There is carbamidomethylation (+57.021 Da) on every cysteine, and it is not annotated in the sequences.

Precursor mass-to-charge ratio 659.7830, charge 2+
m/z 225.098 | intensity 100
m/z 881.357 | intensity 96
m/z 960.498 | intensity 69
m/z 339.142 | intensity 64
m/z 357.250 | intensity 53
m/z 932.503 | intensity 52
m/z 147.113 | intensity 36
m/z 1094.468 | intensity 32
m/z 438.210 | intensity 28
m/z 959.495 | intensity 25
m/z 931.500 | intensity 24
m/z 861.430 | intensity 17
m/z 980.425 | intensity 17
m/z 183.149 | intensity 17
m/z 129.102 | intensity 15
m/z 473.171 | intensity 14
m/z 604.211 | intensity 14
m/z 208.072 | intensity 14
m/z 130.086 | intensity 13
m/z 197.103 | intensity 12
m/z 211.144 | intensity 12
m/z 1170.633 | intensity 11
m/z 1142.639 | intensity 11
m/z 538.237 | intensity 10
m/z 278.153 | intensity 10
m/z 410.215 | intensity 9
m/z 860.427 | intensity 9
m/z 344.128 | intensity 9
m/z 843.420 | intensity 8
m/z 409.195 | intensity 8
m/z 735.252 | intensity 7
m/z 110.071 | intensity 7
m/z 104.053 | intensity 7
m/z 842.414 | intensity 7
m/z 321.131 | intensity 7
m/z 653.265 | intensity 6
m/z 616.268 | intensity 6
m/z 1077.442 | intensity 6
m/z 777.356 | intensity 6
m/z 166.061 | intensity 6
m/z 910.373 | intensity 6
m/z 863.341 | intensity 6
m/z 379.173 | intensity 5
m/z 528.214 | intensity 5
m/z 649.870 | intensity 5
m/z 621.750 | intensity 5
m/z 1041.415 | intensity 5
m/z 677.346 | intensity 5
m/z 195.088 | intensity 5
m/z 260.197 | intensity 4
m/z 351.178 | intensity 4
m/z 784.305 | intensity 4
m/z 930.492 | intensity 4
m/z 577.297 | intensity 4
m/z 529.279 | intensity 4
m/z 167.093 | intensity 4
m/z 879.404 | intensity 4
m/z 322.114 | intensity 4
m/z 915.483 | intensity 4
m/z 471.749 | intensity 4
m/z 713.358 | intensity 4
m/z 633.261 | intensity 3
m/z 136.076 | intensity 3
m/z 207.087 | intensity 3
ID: SHNVPMDEMMK
Probability: 99%
Chemical formula: C53H87N15O18S3 | Theoretical neutral mass: 1317.5516 Da | Precursor neutral mass: 1317.551 Da
Labelled peaks: M immonium = 104.05; H immonium = 110.07; y_1-H2O = 129.10; y_1-NH3 = 130.09; y_1 = 147.11; a_2 = 197.10; b_2-H2O = 207.09; b_2 = 225.10; y_2 = 278.15; b_3-H2O = 321.13; b_3-NH3 = 322.11; b_3 = 339.14; int(PMD) = 344.13; int(HNV) = 351.18; y_3 = 409.20; a_4 = 410.22; b_4 = 438.21; int(PMDE) = 473.17; y_4 = 538.24; int(PMDEM) = 604.21; y_10++ = 616.27; y_5 = 653.27; int(PMDEMM) = 735.25; y_6 = 784.31; y_7-H2O = 863.34; y_7 = 881.36; b_8 = 910.37; y_8 = 980.43; b_9 = 1041.42; y_9-NH3 = 1077.44; y_9 = 1094.47

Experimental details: The origin of the sample is Prevotella intermedia ATCC 25611 = DSM 20706. Sample conditions: strain: ATCC 25611. Protein cleavage by trypsin. Instrument used: Orbitrap Fusion Lumos.